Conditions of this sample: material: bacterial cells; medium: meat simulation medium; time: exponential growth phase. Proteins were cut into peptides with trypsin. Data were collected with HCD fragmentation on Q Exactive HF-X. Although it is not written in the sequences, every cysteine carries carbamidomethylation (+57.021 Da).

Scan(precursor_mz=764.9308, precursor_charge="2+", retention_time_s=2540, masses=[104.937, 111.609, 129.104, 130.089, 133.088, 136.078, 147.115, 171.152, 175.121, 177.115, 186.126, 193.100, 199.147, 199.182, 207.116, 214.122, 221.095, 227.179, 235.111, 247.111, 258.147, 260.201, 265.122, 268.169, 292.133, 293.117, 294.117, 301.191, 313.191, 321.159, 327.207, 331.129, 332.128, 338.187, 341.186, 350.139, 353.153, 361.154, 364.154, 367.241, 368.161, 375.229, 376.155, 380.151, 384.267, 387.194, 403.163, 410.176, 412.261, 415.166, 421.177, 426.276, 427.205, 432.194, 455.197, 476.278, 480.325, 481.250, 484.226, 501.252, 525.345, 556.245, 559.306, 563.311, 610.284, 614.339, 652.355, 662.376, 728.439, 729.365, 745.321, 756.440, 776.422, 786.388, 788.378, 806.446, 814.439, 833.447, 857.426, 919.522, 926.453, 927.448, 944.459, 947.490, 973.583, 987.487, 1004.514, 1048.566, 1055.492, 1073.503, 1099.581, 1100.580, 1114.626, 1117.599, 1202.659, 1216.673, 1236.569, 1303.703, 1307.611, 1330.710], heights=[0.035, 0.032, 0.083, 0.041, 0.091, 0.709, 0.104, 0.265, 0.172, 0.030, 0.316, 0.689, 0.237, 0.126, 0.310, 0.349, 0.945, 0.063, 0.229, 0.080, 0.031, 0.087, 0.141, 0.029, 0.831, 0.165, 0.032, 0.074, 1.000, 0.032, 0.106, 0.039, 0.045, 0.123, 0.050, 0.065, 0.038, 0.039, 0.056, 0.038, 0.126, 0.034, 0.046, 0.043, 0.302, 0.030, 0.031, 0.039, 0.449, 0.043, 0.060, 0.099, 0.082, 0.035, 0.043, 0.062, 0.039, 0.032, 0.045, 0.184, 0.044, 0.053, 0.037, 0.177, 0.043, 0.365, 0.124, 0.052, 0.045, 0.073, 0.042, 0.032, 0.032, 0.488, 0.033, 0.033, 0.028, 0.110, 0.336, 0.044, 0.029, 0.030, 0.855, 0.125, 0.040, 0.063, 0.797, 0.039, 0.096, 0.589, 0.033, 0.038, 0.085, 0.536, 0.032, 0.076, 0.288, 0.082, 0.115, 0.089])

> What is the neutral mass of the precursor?
1527.847 Da, obtained as 2 × (m/z − 1.00728).

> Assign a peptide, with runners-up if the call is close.
VVNVIGNGNVSTDIK
Chance of being right: 99%

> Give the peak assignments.
* 129.104 = y1-H2O
* 130.089 = y1-NH3
* 147.115 = y1
* 171.152 = a2
* 199.147 = b2
* 260.201 = y2
* 313.191 = b3
* 327.207 = int(NVI)
* 375.229 = y3
* 384.267 = a4
* 412.261 = b4
* 426.276 = int(VNVI)
* 476.278 = y4
* 525.345 = b5
* 559.306 = y11 2+
* 563.311 = y5
* 662.376 = y6
* 776.422 = y7
* 833.447 = y8
* 947.490 = y9
* 987.487 = y10-NH3
* 1004.514 = y10
* 1099.581 = y11-H2O
* 1100.580 = y11-NH3
* 1117.599 = y11
* 1216.673 = y12
* 1330.710 = y13
Another precursor seems to contribute: GYAYESAGDIYYR [z=2] - y1 175.121, b2 221.095, b3 292.133, y2 338.187, b4 455.197, y3 501.252, y4 614.339, y5 729.365, y6 786.388, y7 857.426, y8 944.459, y9 1073.503, y10 1236.569, y11 1307.611